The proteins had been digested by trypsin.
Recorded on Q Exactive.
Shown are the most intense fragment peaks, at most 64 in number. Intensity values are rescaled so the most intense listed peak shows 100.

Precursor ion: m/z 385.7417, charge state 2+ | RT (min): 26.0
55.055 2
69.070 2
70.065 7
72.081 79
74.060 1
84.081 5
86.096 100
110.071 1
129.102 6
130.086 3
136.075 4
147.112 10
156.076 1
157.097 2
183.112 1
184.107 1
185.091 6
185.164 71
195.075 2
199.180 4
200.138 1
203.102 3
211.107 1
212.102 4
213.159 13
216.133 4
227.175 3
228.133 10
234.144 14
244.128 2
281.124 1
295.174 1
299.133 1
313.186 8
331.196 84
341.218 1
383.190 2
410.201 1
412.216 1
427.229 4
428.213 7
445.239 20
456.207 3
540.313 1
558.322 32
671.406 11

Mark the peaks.
147.112 = y1, 234.144 = y2, 331.196 = y3, 445.239 = y4, 558.322 = y5, 671.406 = y6, 213.159 = b2, 129.102 = y1-H2O, 130.086 = y1-NH3, 216.133 = y2-H2O, 313.186 = y3-H2O, 427.229 = y4-H2O, 428.213 = y4-NH3, 540.313 = y5-H2O, 185.164 = a2, 157.097 = internal PS-CO, 184.107 = internal NP-CO, 185.091 = internal PS, 199.180 = internal II-CO, 200.138 = internal IN-CO, 212.102 = internal NP, 227.175 = internal II, 228.133 = internal IN, 281.124 = internal NPS-H2O, 299.133 = internal NPS, 341.218 = internal IIN, 412.216 = internal INPS, 70.065 = immonium P, 72.081 = immonium V, 84.081 = immonium K-NH3, 86.096 = immonium L/I

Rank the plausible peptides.
- VIINPSK 99%

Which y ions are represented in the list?
y1, y2, y3, y4, y5 and y6.

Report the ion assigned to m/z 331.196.
Peak m/z 331.196 -> y3: the last 3 residues (PSK), charge 1+.

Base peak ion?
m/z 86.096 is identified as immonium L/I, representing the immonium ion of leucine or isoleucine.